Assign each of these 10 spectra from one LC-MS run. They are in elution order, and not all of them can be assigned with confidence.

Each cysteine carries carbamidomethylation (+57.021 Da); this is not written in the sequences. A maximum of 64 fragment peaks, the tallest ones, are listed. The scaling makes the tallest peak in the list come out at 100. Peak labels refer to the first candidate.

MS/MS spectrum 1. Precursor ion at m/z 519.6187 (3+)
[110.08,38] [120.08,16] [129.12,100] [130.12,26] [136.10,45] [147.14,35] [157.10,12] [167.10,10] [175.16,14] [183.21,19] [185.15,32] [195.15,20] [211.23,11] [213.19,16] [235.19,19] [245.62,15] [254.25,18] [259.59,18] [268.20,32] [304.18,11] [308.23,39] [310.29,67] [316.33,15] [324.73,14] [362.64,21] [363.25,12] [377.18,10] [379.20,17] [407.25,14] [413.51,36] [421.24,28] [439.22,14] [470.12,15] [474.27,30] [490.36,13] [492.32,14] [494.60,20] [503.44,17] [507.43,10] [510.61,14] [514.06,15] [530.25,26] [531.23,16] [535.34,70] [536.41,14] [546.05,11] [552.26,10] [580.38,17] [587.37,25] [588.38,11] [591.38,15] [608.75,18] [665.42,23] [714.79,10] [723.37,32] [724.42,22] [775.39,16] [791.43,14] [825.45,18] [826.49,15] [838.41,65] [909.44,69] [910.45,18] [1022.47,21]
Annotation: y1-18 at 129.12, b5 at 535.34, y8 at 909.44, y2 at 310.29, y7 at 838.41, immonium Y at 136.10, immonium H at 110.08, y1 at 147.14, b5(2+) at 268.20, y6 at 723.37, y3-18 at 421.24, y12(2+) at 665.42, y9 at 1022.47, y11(2+) at 608.75, y8 13C at 910.45, b10(2+) at 503.44, y10(2+) at 580.38, y3 at 439.22, b6(2+) at 324.73, b5 13C at 536.41, y13(2+) at 714.79, y4 at 552.26
Proposed peptide: KVIGHLAN(deam)GNLEYK (moderate) or KVIGHLANGN(deam)LEYK (very low)
Localization is not certain.

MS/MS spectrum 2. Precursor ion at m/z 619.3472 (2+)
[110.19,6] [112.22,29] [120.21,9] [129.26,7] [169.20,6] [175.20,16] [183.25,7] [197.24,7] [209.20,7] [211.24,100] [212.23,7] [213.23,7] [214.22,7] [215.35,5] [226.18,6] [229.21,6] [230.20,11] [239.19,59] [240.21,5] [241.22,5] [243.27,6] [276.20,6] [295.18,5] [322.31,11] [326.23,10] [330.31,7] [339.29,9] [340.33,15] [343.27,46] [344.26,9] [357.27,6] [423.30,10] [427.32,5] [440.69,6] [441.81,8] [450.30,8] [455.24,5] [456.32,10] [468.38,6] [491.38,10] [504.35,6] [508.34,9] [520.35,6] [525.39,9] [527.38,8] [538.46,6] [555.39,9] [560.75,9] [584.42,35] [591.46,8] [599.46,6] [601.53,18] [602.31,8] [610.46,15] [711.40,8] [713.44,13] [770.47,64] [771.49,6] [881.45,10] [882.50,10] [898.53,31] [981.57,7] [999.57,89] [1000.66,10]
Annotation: a2 at 211.24, y10 at 999.57, y8 at 770.47, b2 at 239.19, y3 at 343.27, y6 at 584.42, y9 at 898.53, y1 at 175.20, precursor-18(2+) at 610.46, b3 at 340.33, y7 at 713.44, b3-18 at 322.31, y4 at 456.32, y9-17 at 881.45, y3-17 at 326.23, y10-18(2+) at 491.38, y10 13C at 1000.66, b5 at 525.39, b5-17 at 508.34, y5 at 527.38, b4-18 at 450.30, b7 at 711.40, y10-18 at 981.57, y2-17 at 229.21, y8 13C at 771.49, y7(2+) at 357.27, b4 at 468.38
Proposed peptide: (+26)-VLTQGEGAIPAR (moderate) or (+26)-VITQGEGAIPAR (very low)
Mass alone cannot separate the I and L versions.

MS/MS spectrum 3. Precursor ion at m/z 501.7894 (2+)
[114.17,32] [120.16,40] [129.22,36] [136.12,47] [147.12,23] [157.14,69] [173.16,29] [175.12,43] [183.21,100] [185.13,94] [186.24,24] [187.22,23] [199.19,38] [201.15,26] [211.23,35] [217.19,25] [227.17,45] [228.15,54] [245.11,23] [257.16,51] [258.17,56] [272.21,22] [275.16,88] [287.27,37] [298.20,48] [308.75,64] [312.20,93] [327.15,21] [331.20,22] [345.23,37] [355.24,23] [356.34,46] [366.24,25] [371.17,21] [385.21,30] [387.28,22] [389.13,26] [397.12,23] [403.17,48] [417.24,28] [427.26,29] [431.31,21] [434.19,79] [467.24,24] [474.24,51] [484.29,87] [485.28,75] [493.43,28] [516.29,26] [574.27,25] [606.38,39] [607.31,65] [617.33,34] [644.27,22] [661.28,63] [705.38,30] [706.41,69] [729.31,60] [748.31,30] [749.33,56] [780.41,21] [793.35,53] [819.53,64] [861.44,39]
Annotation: b2 at 185.13, a2 or y1-18 at 157.14, b3 at 298.20, y1 at 175.12, immonium F at 120.16, y5 at 606.38, y3 at 345.23, b1 at 114.17, y6 at 705.38, b4 at 397.12, y3-18 at 327.15
Proposed peptide: (ac)-AALVNFIGR (low)

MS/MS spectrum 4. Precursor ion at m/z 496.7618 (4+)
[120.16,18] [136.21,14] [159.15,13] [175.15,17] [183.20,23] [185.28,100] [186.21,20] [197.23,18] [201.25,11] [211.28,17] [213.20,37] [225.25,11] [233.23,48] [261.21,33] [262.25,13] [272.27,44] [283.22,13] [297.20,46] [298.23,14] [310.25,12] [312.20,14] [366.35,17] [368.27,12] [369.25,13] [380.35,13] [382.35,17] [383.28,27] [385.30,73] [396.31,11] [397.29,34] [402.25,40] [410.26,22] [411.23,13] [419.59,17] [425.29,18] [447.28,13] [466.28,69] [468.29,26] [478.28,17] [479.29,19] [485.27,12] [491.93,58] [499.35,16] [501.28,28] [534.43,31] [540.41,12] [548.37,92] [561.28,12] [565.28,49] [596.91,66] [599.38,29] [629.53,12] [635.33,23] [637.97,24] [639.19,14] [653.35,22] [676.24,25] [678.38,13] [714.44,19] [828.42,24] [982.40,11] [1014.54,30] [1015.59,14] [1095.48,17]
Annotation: b9(2+) at 548.37, y4 at 466.28, b10(2+) at 596.91, b8(2+) at 491.93, y5 at 565.28, a3 at 272.27, y9(2+) at 501.28, b11(2+) at 653.35, immonium F at 120.16, b9 at 1095.48, y1 at 175.15, b4 at 447.28, y6 at 678.38, y7(2+) at 396.31, b8 at 982.40
Proposed peptide: LGEFHHFNLPLLVGM(ox)SR isolated at M+1 (very high)
Explained intensity: 32% | Bond coverage: 8 of 16

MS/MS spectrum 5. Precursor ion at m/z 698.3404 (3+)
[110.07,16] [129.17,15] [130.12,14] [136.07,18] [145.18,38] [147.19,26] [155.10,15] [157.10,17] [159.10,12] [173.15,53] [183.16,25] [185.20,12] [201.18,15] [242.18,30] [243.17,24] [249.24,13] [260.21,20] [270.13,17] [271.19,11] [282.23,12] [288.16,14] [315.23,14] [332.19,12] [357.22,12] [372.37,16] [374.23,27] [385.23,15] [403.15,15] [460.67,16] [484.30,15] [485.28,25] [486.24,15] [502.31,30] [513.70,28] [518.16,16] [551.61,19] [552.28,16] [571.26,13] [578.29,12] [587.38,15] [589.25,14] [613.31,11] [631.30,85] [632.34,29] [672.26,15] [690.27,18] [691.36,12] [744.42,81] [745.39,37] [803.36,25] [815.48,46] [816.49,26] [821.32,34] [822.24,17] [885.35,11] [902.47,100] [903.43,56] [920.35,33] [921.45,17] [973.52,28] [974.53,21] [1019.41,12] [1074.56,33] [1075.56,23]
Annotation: y8 at 902.47, y5 at 631.30, y6 at 744.42, b2 at 173.15, y7 at 815.48, a2 at 145.18, y6 13C at 745.39, b8 at 821.32, b9 at 920.35, y10 at 1074.56, y2-18 at 242.18, y4 at 502.31, y5 13C at 632.34, y9 at 973.52, y3 at 374.23, y1 at 147.19, y7 13C at 816.49, y4-17 at 485.28, b8-18 at 803.36, y10 13C at 1075.56, y9 13C at 974.53, y2 at 260.21, b7 at 690.27, b3-18 at 270.13, b9 13C at 921.45, b8 13C at 822.24, b4-18 at 385.23, y4-18 at 484.30, b7-18 at 672.26, b4 at 403.15, b2-18 at 155.10, y11(2+) or b12-18(2+) at 587.38, b6 at 589.25, b3 at 288.16, b6-18 at 571.26, b10 at 1019.41, y3-17 at 357.22, y5-18 at 613.31
Proposed peptide: ATDDGETMVVTASAIEQNLK (very high)
Precursor mass error: -0.0 ppm | Explained intensity: 71% | Bond coverage: 17 of 19

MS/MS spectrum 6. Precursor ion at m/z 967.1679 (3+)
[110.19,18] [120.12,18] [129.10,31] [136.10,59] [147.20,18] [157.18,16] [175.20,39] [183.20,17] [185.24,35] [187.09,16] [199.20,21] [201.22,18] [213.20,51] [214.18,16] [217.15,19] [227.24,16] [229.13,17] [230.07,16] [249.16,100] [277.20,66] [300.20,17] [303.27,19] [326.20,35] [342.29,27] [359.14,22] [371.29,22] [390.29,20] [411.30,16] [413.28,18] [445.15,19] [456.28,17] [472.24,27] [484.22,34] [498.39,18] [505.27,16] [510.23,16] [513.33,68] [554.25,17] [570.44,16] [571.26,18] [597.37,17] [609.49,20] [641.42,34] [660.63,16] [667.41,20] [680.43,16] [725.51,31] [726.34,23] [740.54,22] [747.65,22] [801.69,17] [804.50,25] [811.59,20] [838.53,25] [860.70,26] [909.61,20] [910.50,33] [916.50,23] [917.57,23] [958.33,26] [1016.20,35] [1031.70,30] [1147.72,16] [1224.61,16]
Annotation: a2 at 249.16, y5 at 513.33, b2 at 277.20, immonium Y at 136.10, y1 at 175.20, y19(2+) at 1016.20, y6 at 641.42, y10 at 1031.70, y7 at 740.54, b3 at 390.29, y8 at 811.59, y3 at 303.27, immonium F at 120.12, y15(2+) at 801.69, y1-18 at 157.18, y13(2+) at 680.43, b4 at 505.27
Proposed peptide: YLLDTDFTVNDELVQTGYAVKPIAGR isolated at M+1 (high) or YLLDTDFTVNDELARTGYAVKPIAGR isolated at M+1 (very low)
The evidence is split between these peptides.
Explained intensity: 37% | Bond coverage: 13 of 25

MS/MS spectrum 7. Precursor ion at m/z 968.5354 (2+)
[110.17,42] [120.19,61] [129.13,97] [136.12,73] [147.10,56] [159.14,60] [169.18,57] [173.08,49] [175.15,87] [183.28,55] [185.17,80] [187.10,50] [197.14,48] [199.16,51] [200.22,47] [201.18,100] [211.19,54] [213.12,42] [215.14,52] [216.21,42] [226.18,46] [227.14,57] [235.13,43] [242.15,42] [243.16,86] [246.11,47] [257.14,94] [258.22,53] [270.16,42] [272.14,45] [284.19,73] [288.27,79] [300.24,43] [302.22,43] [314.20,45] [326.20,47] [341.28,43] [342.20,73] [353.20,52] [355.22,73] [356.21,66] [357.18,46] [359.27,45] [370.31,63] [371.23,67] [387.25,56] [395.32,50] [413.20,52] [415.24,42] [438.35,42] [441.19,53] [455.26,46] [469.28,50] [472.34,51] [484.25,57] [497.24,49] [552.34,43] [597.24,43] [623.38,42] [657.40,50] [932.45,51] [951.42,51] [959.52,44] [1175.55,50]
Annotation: no assignments
Proposed peptide: not identified

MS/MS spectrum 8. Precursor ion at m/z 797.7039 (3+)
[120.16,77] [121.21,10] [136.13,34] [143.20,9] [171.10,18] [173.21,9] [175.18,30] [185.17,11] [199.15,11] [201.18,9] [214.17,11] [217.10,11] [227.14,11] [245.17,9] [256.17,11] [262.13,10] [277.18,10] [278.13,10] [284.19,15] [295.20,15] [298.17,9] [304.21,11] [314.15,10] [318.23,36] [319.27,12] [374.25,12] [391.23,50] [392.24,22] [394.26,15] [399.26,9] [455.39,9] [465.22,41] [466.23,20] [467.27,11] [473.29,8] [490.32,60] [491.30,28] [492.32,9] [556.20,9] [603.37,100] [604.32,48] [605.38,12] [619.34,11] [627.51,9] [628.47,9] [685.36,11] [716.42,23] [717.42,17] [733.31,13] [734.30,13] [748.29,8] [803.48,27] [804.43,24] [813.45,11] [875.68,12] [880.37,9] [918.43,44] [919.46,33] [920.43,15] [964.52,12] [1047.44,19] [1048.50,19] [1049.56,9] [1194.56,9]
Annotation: y5 at 603.37, immonium F at 120.16, y4 at 490.32, y3 at 391.23, y5 13C at 604.32, y8 at 918.43, b4 at 465.22, b3 at 318.23, immonium Y at 136.13, y1 at 175.18, y7 at 803.48, y6 at 716.42, y9 at 1047.44, b2 at 171.10, y2 at 304.21, y10 at 1194.56, a2 at 143.20, y4-17 at 473.29, b6 at 748.29
Proposed peptide: VAFM(ox)PWN(deam)GYNFEDSILVSER (moderate) or VAFM(ox)PWNGYN(deam)FEDSILVSER (very low)
Localization is not certain.

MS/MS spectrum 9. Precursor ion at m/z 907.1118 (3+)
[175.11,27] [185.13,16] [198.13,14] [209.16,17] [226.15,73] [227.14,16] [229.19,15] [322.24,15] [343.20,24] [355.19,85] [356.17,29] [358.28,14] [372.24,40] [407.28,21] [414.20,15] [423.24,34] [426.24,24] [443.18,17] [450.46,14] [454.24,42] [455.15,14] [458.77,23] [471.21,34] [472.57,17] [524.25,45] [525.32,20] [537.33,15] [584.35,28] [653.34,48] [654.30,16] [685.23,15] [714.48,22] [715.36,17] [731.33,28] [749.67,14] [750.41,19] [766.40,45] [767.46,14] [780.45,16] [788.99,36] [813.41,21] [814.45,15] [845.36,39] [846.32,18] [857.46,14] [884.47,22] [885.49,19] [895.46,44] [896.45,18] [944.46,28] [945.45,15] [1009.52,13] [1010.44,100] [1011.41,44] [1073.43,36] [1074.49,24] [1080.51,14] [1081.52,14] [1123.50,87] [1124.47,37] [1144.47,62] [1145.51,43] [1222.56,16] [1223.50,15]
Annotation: no assignments
Proposed peptide: no peptide assigned

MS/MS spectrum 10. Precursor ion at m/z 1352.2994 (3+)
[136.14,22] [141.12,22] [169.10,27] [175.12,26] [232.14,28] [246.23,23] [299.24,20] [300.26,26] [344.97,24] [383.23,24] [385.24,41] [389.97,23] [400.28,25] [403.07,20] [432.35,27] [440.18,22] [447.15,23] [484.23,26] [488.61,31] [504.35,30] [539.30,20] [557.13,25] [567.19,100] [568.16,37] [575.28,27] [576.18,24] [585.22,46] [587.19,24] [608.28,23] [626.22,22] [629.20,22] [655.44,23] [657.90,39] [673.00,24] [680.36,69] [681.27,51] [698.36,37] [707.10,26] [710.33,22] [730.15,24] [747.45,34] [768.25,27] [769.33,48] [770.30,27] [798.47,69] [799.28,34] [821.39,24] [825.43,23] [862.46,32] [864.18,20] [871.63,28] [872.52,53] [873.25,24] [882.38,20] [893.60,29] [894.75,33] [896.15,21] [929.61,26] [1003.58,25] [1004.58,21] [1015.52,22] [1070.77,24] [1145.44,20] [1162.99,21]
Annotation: y15(2+) at 798.47, b7 at 747.45, b8 at 862.46, y8 at 893.60, y2 at 232.14, y4 at 432.35, b5 at 575.28, b2 at 169.10, y1 at 175.12, y17(2+) at 929.61, b3 at 300.26, y28(3+) at 1003.58, immonium Y at 136.14, a2 at 141.12
Proposed peptide: APMM(ox)QTADGQIEESYSISAGLDFPSVGPQHAYLNSIGR isolated at M+1 (very low) or APMM(ox)QTADGQ(deam)IEESYSISAGLDFPSVGPQHAYLNSIGR (very low) or APMM(ox)QTADGQIEESYSISAGLDFPSVGPQHAYLN(deam)SIGR (very low) or APMM(ox)QTADGQIEESYSISAGLDFPSVGPQ(deam)HAYLNSIGR (very low)

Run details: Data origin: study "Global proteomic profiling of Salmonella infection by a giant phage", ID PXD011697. Material from Salmonella phage SPN3US was analysed. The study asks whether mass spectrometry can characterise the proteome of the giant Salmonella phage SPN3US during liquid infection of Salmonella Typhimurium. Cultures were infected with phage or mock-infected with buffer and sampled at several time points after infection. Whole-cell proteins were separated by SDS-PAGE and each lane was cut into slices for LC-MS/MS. Experimental condition: material: cells; medium: M9CA medium with glucose. Proteolysis: trypsin. The measurements were made on Orbitrap Fusion Lumos. Fragment tolerance: 0.5 m/z.